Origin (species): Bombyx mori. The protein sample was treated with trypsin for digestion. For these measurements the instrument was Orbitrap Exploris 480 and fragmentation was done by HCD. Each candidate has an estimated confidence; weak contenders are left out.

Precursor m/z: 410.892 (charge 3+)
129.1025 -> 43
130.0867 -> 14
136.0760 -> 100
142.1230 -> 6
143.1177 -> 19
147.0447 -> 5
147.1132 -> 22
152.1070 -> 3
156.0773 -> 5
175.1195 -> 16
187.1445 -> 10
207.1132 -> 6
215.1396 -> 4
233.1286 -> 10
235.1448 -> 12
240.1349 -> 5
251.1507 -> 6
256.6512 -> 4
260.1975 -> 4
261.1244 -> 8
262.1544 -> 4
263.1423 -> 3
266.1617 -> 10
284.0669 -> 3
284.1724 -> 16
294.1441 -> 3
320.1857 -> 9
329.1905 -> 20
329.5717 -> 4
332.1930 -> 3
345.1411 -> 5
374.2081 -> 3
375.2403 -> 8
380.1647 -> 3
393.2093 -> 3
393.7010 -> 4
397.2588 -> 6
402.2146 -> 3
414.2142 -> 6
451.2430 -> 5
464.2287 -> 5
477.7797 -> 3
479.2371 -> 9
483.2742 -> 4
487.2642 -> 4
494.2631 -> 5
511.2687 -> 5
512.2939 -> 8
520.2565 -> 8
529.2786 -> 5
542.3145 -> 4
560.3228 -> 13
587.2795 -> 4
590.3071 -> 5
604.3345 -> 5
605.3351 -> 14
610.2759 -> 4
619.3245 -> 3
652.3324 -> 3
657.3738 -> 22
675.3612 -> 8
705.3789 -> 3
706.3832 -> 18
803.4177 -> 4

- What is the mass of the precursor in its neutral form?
  In daltons, 1229.654, from (m/z − 1.00728) × 3.

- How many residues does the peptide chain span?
  The peptide is 10 residues long.

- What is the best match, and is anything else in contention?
  EKGLQYHLSR
Estimated confidence: almost certain

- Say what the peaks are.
  immonium Y at 136.0760, y1+ at 175.1195, y5+ at 675.3612, y4+ at 512.2939, b9-NH3++ at 520.2565, y3+ at 375.2403, internal YHL at 414.2142, b2-H2O+ at 240.1349, y4++ at 256.6512, y9-H2O++ at 542.3145, y6-NH3++ at 393.7010, y8++ at 487.2642, y6+ at 803.4177, y2+ at 262.1544, y6-H2O++ at 393.2093, y6++ at 402.2146